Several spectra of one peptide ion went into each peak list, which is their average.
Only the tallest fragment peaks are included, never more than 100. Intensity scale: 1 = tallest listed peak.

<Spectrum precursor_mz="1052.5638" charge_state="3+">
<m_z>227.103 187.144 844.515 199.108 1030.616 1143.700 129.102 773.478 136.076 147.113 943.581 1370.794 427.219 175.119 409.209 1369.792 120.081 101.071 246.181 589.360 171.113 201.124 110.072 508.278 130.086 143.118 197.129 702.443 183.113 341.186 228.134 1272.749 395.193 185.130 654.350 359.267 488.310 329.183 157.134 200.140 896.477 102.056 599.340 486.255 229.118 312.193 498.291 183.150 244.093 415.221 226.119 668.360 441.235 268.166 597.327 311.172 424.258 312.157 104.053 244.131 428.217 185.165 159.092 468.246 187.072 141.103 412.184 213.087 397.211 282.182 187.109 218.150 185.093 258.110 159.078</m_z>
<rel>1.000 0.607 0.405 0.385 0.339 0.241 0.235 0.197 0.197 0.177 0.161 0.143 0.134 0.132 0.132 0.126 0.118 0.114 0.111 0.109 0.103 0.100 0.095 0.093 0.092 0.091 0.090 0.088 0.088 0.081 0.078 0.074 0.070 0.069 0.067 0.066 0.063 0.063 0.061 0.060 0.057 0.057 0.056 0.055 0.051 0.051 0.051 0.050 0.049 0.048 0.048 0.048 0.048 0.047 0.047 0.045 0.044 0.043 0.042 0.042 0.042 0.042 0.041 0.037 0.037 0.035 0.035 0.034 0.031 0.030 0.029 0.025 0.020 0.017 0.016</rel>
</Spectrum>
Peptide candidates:
  GTSRVIC[Carbamidomethyl]FSPDHSKTLPELSVAALTEIVK (confident)
Modified residues: carbamidomethylation on C7; Molecular formula: C139H231N37O44S; Calculated monoisotopic mass: 3154.6696 Da; Intensity explained: 41%; Bond coverage: 14 of 28; Protein match: Galactose-1-phosphate uridylyltransferase (galT, P09148); Organism: Escherichia coli; Stretches of unproven order: G1-T2, S3-L16
Fragment assignments: immonium E (102.06); immonium H (110.07); immonium F (120.08); y(1)-H2O (129.10); y(1)-NH3 (130.09); y(1) (147.11); b(2) (159.08); y(2) (246.18); int TLP (312.19); int SVAA (329.18); y(3) (359.27); int ALTE (415.22); int PELS (427.22); int PELS isotope (428.22); int TLPE (441.24); y(4) (488.31); y(5) (589.36); b(6)-NH3 (597.33); y(6) (702.44); y(7) (773.48); y(8) (844.52); y(9) (943.58); y(10) (1030.62); y(11) (1143.70); y(12) (1272.75); y(13) (1369.79); y(13) isotope (1370.79)

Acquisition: Sample from Escherichia coli. Fragmentation method: HCD.